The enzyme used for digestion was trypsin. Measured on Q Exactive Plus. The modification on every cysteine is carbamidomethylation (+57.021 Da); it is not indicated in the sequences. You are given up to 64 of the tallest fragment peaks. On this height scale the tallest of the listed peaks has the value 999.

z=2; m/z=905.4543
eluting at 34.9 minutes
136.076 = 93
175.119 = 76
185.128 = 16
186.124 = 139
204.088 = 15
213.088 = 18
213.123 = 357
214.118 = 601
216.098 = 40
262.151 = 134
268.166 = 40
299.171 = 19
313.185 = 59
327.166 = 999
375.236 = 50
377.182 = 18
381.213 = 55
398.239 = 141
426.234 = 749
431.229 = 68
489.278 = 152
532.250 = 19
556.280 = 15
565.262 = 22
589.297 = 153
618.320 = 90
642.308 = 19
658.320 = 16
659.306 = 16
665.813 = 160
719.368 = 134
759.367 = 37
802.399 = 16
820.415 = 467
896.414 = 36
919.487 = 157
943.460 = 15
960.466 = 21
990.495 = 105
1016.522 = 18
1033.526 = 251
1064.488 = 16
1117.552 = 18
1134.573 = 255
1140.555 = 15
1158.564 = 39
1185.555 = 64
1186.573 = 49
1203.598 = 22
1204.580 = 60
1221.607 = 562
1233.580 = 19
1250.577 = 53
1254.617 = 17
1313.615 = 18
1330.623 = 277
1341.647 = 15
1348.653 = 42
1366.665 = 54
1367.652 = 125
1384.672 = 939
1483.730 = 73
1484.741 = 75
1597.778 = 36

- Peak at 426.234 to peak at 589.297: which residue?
  The step is 163.063; tyrosine (Y) has residue mass 163.063 and matches it.

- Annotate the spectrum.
  175.119 is y1 +R, 262.151 is y2 +S, 375.236 is y3 +L, 489.278 is y4 +N, 618.320 is y5 +E, 719.368 is y6 +T, 820.415 is y7 +T, 919.487 is y8 +V, 1033.526 is y9 +N, 1134.573 is y10 +T, 1221.607 is y11 +S, 1384.672 is y12 +Y, 1483.730 is y13 +V, 1597.778 is y14 +N, 213.123 is b2 +(+42.01)-AV, 327.166 is b3 +N, 426.234 is b4 +V, 589.297 is b5 +Y, 990.495 is b9, 802.399 is y7-18, 1117.552 is y10-17, 1203.598 is y11-18, 1204.580 is y11-17, 1366.665 is y12-18, 1367.652 is y12-17, 658.320 is b6-18, 659.306 is b6-17, 759.367 is b7-18, 185.128 is a2, 299.171 is a3, 398.239 is a4, 186.124 is internal VN-28, 214.118 is internal VN, 216.098 is internal TN, 313.185 is internal VNV, 377.182 is internal NVY, 136.076 is imm. Y, 1484.741 is y13 isotope

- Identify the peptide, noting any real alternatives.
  {"(+42.01)-AVNVYSTNVTTENLSR": "99%"}

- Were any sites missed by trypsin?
  No.